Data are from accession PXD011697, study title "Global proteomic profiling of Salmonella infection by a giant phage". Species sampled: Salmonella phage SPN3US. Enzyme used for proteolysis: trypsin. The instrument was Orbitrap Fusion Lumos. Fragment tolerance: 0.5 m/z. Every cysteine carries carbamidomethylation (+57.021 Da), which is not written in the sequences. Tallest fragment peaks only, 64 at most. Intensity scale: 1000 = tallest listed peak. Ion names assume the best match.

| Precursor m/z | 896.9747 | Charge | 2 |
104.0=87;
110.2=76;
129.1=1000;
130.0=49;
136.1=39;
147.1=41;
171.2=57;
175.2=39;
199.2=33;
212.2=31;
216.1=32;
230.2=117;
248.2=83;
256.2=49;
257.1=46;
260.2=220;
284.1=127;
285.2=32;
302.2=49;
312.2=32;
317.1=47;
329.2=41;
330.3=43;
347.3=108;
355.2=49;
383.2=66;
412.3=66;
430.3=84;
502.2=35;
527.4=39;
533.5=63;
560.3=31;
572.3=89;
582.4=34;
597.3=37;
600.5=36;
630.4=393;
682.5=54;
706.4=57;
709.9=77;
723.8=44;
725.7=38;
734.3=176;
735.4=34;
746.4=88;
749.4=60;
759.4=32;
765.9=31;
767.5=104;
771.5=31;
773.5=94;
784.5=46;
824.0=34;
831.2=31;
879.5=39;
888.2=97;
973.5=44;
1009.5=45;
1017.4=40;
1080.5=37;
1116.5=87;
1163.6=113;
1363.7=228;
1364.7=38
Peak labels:
147.1,y1 +K
248.2,y2 +T
347.3,y3 +V
533.5,y4 +W
630.4,y5 +P
767.5,y6 +H
1080.5,y9 +AIE
1363.7,y12 +PGE
682.5,y12++
746.4,y13++ +K
171.2,b2 +LG
302.2,b3 +M
430.3,b4 +K
527.4,b5 +P
784.5,b8 +GEA
1163.6,b11 +IEH
773.5,b14++ +PWV
129.1,y1-H2O
230.2,y2-H2O
329.2,y3-H2O
330.3,y3-NH3
749.4,y6-H2O
284.1,b3-H2O
412.3,b4-H2O
888.2,prec-H2O++
104.0,Imm-M
110.2,Imm-H
1364.7,y12 iso1
Top hit: LGMKPGEAIEHPWVTK (confident, 99%)
Chemical formula: C82H129N21O22S; Mass error: +0.4 ppm; Bond coverage: 12 of 15; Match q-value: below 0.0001; Measured neutral mass: 1791.935 Da; Order not fixed by the main ion series: L1-G2, G6-E7, I9-E10